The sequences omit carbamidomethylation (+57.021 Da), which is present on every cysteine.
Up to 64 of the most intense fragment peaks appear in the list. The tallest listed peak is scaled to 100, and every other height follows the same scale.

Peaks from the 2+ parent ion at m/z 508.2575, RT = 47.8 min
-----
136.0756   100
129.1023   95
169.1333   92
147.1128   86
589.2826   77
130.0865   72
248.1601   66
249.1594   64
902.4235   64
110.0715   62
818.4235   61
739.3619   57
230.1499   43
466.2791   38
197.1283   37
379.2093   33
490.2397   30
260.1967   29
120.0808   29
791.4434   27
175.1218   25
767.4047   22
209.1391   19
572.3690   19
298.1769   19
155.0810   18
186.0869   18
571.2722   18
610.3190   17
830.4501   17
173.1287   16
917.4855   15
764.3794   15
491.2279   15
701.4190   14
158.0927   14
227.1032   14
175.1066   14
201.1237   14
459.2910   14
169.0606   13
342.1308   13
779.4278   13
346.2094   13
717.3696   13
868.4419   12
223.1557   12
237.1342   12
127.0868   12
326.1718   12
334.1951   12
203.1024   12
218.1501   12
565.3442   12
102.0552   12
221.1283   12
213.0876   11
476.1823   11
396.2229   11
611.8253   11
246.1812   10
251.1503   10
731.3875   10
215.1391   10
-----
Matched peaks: Y immonium (136.0756), y1-H2O+ (129.1023), y1+ (147.1128), y1-NH3+ (130.0865), a2+ (249.1594), y7+ (902.4235), y6+ (739.3619), y5+ (610.3190), E immonium (102.0552), y2+ (246.1812)
Likeliest peptide: IYENSYVK
Probability correct: 99%
PTMs: none
Formula: C47H70N10O15
Precursor error: -1.7 ppm
Matched intensity: 32%
Cleavages seen: 5 of 7
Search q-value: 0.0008
Neutral mass: 1014.500 Da

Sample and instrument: The protein sample was treated with trypsin for digestion. Which fragmentation method? HCD.